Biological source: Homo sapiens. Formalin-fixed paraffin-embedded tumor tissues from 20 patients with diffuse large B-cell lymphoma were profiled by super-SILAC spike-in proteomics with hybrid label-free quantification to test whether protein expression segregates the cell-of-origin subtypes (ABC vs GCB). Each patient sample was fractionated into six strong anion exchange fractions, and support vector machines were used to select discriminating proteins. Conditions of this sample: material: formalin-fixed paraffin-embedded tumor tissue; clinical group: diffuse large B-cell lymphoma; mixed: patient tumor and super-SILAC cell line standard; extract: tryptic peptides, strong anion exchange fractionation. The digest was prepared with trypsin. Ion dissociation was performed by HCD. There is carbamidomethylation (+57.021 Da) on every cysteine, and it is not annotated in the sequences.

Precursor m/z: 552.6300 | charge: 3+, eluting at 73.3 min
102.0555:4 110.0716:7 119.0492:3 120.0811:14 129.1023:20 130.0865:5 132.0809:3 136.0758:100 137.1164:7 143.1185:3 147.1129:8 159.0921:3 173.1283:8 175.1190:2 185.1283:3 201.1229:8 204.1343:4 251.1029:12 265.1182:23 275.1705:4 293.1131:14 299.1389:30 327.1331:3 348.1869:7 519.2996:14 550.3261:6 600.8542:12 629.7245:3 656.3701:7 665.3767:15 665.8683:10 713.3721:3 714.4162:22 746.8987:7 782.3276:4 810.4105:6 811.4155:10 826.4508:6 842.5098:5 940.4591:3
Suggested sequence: YYETGSIKPGVIGGSK
Confidence in the match: confident, 99%
Other possibilities: -
Modifications: none | Calculated mass: 1654.8566 Da | Precursor mass error: +7.0 ppm | Matched intensity: 71% | Backbone bonds with an ion: 8 of 15 | Measured neutral mass: 1654.868 Da
Identified fragments: 147.1129 [y1], 348.1869 [y4], 714.4162 [y8], 842.5098 [y9], 550.3261 [y12++], 600.8542 [y13++], 665.3767 [y14++], 746.8987 [y15++], 327.1331 [b2], 129.1023 [y1-H2O], 130.0865 [y1-NH3], 656.3701 [y14-H2O++], 299.1389 [a2], 173.1283 [internal SI-CO], 201.1229 [internal SI], 265.1182 [internal YE-CO], 293.1131 [internal YE], 102.0555 [immonium E], 136.0758 [immonium Y]